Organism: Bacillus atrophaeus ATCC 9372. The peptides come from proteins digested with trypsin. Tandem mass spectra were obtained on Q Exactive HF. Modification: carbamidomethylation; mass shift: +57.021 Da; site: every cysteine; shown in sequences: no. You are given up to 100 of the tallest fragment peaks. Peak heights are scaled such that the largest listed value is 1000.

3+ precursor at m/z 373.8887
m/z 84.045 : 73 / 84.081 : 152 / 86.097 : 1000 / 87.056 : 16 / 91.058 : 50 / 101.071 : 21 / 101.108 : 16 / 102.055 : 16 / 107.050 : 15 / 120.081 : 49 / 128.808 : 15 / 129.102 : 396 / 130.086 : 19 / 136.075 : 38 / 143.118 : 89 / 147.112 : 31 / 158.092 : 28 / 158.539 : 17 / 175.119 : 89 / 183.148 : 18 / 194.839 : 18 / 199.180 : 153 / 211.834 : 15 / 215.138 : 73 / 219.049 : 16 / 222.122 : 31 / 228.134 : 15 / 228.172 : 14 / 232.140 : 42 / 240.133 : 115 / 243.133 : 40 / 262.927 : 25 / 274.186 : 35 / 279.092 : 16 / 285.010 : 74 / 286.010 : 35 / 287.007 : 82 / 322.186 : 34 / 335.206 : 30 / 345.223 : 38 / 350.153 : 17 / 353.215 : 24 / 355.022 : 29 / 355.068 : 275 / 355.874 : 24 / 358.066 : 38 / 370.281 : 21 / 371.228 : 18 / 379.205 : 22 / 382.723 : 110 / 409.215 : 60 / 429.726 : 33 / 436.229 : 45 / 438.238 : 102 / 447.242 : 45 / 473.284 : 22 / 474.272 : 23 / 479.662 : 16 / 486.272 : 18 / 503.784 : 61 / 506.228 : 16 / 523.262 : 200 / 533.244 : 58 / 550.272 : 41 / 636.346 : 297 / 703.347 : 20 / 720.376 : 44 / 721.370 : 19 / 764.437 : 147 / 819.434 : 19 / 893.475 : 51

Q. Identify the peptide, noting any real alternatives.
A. IIEKLNSFR - confident, 99%

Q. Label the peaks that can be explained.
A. {"84.045": "E-H2O immonium", "84.081": "K-NH3 immonium", "86.097": "L/I immonium", "87.056": "N immonium", "101.108": "K immonium", "102.055": "E immonium", "120.081": "F immonium", "158.092": "y1-NH3", "175.119": "y1", "199.180": "a2", "215.138": "internal IE-CO", "228.134": "internal LN", "243.133": "internal IE", "322.186": "y2", "353.215": "internal IEK-H2O", "371.228": "internal IEK", "382.723": "y6^2+", "409.215": "y3", "438.238": "y7-H2O^2+", "447.242": "y7^2+", "503.784": "y8^2+", "506.228": "y4-NH3", "523.262": "y4", "636.346": "y5", "764.437": "y6", "893.475": "y7"}
Another precursor seems to contribute: AVKVGINGFGR (3+, m/z 373.22): y2 232.140, y3 379.205, y4 436.229, y5 550.272, y7 720.376